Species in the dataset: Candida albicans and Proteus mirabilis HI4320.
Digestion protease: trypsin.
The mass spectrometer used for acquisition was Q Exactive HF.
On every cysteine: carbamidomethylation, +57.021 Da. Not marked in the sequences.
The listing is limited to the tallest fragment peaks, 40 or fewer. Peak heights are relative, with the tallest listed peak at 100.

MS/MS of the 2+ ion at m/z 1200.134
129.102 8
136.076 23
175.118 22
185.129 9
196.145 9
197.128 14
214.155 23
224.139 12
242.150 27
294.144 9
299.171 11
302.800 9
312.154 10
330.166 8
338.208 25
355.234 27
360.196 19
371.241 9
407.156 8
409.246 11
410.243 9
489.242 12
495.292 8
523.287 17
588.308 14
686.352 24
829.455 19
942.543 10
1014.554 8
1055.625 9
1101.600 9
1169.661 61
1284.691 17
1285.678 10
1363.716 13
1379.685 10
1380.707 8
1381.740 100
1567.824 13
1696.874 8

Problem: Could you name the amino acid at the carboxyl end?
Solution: It is arginine (R).

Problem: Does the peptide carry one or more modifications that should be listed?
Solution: Yes, report deamidation on N11.

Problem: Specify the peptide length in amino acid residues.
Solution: Number of residues: 22.

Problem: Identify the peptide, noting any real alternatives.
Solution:
  QLLANYESVPN(deam)NIIGAIVEANR | 95%

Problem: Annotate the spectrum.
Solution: 175.118 -> y1, 360.196 -> y3, 489.242 -> y4, 588.308 -> y5, 829.455 -> y8, 942.543 -> y9, 1055.625 -> y10, 1169.661 -> y11, 1284.691 -> y12, 1381.740 -> y13, 1567.824 -> y15, 1696.874 -> y16, 242.150 -> b2, 355.234 -> b3, 1363.716 -> y13-H2O, 224.139 -> b2-H2O, 338.208 -> b3-NH3, 409.246 -> b4-NH3, 523.287 -> b5-NH3, 686.352 -> b6-NH3, 214.155 -> a2, 185.129 -> LA internal, 197.128 -> VP internal, 299.171 -> LAN internal, 312.154 -> VPN(deam) internal, 407.156 -> NYE internal, 136.076 -> Imm-Y

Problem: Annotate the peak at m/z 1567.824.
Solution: Identity of m/z 1567.824: y15 - the last 15 residues (SVPNNIIGAIVEANR), charge 1+.

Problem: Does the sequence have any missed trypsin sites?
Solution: Missed sites: 0.

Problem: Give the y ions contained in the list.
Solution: y1, y3, y4, y5, y8, y9, y10, y11, y12, y13, y15 and y16.

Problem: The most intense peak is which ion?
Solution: m/z 1381.740 corresponds to y13, i.e. the last 13 residues (PNNIIGAIVEANR), charge 1+.